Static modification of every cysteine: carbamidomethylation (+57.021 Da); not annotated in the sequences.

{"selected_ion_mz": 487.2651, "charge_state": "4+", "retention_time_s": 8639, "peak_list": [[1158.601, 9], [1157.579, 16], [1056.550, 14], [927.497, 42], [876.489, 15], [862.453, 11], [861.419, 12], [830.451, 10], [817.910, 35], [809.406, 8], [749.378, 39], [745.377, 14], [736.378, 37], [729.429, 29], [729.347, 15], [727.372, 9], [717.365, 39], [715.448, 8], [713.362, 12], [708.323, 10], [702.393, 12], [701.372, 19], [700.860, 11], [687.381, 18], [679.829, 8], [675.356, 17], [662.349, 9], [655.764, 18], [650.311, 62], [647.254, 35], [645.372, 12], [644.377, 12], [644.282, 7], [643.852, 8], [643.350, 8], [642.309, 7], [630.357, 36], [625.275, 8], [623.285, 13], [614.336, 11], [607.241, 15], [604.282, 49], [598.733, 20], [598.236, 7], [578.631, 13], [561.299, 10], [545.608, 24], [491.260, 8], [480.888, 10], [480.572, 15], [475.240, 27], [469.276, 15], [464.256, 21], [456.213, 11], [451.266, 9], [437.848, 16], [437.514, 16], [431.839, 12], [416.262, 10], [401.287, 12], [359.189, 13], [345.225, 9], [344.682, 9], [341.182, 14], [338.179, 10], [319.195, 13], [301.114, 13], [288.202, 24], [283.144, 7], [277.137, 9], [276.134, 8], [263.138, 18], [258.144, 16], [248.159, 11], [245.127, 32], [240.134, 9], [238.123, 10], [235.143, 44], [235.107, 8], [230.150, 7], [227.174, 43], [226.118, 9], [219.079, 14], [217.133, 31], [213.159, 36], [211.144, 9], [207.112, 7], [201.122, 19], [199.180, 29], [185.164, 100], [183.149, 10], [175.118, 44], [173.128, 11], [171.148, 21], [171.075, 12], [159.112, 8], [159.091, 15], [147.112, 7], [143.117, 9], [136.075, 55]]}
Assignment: LVVYADKTEPLIEHYR
Assignment confidence: 0.99
Formula: C90H140N22O26; Calculated monoisotopic mass: 1945.0309 Da; Error: +0.2 ppm; Matched intensity: 35%; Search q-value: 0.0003; Measured neutral mass: 1945.031 Da
Fragment matches: 175.118 y1, 338.179 y2, 475.240 y3, 238.123 y3 2+, 604.282 y4, 717.365 y5, 359.189 y5 2+, 830.451 y6, 927.497 y7, 464.256 y7 2+, 1056.550 y8, 1157.579 y9, 643.350 y10 2+, 700.860 y11 2+, 736.378 y12 2+, 491.260 y12 3+, 817.910 y13 2+, 545.608 y13 3+, 578.631 y14 3+, 213.159 b2, 727.372 y12-H2O 2+, 185.164 a2, 136.075 imm Y, 643.852 y10 2+ iso1

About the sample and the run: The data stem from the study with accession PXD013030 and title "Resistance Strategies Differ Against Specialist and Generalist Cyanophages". Protein digestion was performed with trypsin. Fragment spectra were generated by HCD and measured on Q Exactive.